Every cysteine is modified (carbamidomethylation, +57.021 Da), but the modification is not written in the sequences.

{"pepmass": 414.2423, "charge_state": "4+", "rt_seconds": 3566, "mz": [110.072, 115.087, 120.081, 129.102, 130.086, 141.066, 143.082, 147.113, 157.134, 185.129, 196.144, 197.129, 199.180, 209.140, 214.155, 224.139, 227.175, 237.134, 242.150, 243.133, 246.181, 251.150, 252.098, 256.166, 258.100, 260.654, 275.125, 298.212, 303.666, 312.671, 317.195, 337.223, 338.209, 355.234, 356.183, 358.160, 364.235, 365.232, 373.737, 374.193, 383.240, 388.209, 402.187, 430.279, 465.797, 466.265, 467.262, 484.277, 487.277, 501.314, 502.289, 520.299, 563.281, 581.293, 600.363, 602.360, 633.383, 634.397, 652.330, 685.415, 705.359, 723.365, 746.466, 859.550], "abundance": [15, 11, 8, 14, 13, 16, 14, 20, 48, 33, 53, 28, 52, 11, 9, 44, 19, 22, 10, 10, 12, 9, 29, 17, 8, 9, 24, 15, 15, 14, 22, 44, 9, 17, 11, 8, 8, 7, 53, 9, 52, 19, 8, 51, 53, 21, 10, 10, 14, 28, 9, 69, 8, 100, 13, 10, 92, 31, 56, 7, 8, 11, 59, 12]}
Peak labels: {"147.113": "y1", "246.181": "y2", "383.240": "y3", "520.299": "y4", "260.654": "y4++", "633.383": "y5", "317.195": "y5++", "746.466": "y6", "373.737": "y6++", "859.550": "y7", "430.279": "y7++", "465.797": "y8++", "501.314": "y9++", "338.209": "b3", "129.102": "y1-H2O", "130.086": "y1-NH3", "365.232": "y3-H2O", "502.289": "y4-H2O", "197.129": "a2", "256.166": "internal AAL", "298.212": "internal ALI", "358.160": "internal LED", "364.235": "internal IIH", "374.193": "internal HHV", "388.209": "internal IHH", "487.277": "internal IHHV", "110.072": "Imm-H"}
Interpretation: [-17.0265]-QILEDAAALIIHHVK (0.90)
Modifications: cyclisation to pyroglutamate on the N-terminus; Calculated mass: 1652.9250 Da; Error: +9.1 ppm; Share of listed intensity explained: 47%; Bond coverage: 10 of 14; From protein: Paired amphipathic helix protein Sin3a (SIN3A, Q96ST3); Location: 785-799; Neutral mass: 1652.940 Da; Residues whose order the peaks leave open: Q1-L3, E4-A6

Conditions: Sample origin: Homo sapiens. Digestion protease: trypsin. Fragmentation: HCD.